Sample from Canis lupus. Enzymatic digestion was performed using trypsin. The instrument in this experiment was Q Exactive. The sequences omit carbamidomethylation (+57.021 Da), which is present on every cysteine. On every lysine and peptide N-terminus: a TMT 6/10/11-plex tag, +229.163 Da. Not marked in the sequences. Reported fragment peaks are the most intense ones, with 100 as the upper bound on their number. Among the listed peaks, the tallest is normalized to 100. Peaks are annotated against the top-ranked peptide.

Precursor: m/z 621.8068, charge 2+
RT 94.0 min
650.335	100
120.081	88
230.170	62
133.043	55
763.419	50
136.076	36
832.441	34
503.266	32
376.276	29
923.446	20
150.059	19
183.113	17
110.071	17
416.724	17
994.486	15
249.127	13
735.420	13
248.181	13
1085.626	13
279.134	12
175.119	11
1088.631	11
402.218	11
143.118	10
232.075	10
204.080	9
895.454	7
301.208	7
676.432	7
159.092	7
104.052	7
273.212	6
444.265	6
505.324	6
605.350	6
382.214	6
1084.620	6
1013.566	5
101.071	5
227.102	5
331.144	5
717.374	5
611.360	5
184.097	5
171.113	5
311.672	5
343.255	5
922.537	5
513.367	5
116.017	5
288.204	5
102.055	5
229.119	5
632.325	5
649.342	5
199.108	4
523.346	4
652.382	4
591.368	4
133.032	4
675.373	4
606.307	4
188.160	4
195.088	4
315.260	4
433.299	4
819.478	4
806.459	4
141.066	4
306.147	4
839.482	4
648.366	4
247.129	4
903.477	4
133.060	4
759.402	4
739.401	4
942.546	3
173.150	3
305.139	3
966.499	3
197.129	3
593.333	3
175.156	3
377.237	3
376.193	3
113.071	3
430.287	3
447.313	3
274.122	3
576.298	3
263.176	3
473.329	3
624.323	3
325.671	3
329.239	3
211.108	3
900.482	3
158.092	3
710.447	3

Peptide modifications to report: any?
No modification to report.

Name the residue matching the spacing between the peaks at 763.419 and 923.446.
The distance between the peaks is 160.027, which fits the residue mass of cysteine (C) with carbamidomethylation, 160.031.

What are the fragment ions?
imm(M) = 104.052, imm(F) = 120.081, imm(C(cam)) = 133.043, y1 = 150.059, cleaved tag = 230.170, y2 = 249.127, int(CAV) = 331.144, b2 = 402.218, b3 = 503.266, b4-H2O = 632.325, b4 = 650.335, a5 = 735.420, b5 = 763.419, a6 = 895.454, b6 = 923.446, b7 = 994.486

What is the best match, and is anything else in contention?
GDTFICAVM
Chance of being right: 99%
Other contenders: none close